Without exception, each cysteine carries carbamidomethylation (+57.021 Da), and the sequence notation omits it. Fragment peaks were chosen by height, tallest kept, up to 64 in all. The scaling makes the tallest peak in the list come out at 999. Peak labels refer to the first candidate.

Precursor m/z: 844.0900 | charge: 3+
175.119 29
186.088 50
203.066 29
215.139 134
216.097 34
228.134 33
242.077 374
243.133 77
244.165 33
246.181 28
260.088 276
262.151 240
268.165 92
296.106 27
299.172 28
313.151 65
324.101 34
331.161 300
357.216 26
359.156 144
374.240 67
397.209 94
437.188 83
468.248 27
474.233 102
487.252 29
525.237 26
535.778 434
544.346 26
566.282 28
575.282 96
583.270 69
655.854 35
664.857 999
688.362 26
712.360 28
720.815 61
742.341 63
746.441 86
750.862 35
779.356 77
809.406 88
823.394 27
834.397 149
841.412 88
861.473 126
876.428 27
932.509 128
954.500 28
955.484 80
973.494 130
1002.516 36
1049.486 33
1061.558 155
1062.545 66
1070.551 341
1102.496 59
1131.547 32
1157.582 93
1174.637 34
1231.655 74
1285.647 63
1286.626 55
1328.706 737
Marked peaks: 246.181 (y2); 374.240 (y3); 244.165 (y4 2+); 544.346 (y5); 746.441 (y7); 861.473 (y8); 932.509 (y9); 1061.558 (y10); 1174.637 (y11); 1231.655 (y12); 1328.706 (y13); 664.857 (y13 2+); 357.216 (y3-NH3); 655.854 (y13-H2O 2+); 583.270 (b6-NH3); 242.077 (int DSG-H2O); 260.088 (int DSG); 268.165 (int PGL); 299.172 (int GIQ); 359.156 (int TQE); 397.209 (int PGLE); 468.248 (int PGLEA)
Possible peptides:
1) GTQEIASRDSGVPGLEADTTGIQVK isolated at M+1 | 0.60
2) GTQ(deam)EIASRDSGVPGLEADTTGIQVK | 0.30
Either deamidation, or the instrument picked a heavier isotope.
Protein's organism: Homo sapiens

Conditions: The sample under study is from Homo sapiens. Sample conditions: material: erythroid cells differentiated from umbilical cord blood; fraction: SCX fraction 2; method: label-free, Q Exactive. Fragmentation used: HCD.